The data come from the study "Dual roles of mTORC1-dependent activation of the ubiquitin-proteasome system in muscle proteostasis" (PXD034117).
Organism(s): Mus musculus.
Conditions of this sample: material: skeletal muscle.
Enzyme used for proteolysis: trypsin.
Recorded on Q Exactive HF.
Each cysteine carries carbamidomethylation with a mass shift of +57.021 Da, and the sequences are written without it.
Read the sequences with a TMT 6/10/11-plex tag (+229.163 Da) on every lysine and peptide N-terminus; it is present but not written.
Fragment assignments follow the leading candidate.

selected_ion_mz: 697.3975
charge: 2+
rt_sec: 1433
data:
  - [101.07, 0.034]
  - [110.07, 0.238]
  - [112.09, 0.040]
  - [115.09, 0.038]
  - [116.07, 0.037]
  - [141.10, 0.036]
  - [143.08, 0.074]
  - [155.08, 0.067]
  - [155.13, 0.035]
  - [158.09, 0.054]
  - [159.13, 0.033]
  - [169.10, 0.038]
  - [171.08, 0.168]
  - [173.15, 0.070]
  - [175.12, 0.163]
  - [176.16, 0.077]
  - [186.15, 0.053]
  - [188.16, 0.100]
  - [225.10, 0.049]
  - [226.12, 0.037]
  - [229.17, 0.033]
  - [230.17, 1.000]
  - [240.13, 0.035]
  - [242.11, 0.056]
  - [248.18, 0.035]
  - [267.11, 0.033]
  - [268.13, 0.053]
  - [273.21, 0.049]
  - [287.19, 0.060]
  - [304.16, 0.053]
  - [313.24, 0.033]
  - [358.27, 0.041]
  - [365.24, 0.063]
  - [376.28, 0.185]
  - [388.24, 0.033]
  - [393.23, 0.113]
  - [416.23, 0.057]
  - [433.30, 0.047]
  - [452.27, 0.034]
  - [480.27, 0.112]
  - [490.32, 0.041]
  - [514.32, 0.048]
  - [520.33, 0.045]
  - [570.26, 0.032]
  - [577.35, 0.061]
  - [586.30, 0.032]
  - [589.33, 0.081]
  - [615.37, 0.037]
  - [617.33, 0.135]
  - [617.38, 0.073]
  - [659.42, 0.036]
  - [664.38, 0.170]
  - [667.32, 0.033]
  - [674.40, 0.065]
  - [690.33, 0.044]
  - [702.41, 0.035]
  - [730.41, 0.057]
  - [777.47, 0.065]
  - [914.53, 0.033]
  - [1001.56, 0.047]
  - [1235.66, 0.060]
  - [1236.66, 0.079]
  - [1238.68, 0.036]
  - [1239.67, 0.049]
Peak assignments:
immonium H 110.07
intact tag 230.17
y1-H2O 358.27
a1 365.24
y1 376.28
b1 393.23
a2 452.27
b2 480.27
y2 490.32
y3 577.35
a3 589.33
b3 617.33
y4 664.38
a4 702.41
b4 730.41
y5 777.47
y6 914.53
y7 1001.56
Shortlist: {"YSHLSSNK": "99%"}
Modified residues: only the fixed ones
Elemental formula: C56[13C]8H102N14[15N]2O18
Mass error: +2.7 ppm
Intensity explained: 51%
Backbone bonds with an ion: 7 of 7
From protein: Peroxisomal coenzyme A diphosphatase NUDT7 (Nudt7, Q99P30)
Residues the ladder does not order: none